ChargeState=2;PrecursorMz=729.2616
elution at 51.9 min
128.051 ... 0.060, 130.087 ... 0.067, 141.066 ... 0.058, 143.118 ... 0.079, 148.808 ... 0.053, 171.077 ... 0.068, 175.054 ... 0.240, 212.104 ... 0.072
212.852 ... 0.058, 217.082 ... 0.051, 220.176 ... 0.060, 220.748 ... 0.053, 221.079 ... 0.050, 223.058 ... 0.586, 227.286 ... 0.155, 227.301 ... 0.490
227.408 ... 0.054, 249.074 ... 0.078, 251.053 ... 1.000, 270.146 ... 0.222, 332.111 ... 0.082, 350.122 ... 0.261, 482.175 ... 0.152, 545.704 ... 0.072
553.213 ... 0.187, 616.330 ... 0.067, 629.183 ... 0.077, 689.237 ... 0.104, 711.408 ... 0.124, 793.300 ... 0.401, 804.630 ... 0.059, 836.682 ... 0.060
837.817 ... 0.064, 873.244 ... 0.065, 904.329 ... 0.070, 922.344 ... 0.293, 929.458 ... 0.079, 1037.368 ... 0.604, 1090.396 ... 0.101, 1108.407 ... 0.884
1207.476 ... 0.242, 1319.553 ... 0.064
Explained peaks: 482.175 y4 | 553.213 y5 +A | 793.300 y7 +SH[Oxidation] | 922.344 y8 +E | 1037.368 y9 +D | 1108.407 y10 +A | 1207.476 y11 +V | 251.053 b2 +TC[Methylthio] | 350.122 b3 +V | 130.087 y1-NH3 | 689.237 y6-NH3 | 904.329 y8-H2O | 1090.396 y10-H2O | 545.704 y10-H2O++ | 332.111 b3-H2O | 223.058 a2 | 217.082 int(ES) | 221.079 int(C[Methylthio]V-CO) | 249.074 int(C[Methylthio]V)
Candidate: TC[Methylthio]VADESH[Oxidation]AGC[Methylthio]EK (0.75)

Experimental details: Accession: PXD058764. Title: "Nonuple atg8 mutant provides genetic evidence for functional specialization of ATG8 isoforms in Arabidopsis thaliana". This sample is of Arabidopsis thaliana origin. The sample: strain: Col-0; material: seedlings, 7-day-old; extract: streptavidin pull-down of biotinylated proteins, on-bead trypsin digest. Cleavage enzyme: trypsin. Peptides were fragmented with HCD and the spectra were recorded on Orbitrap Exploris 480.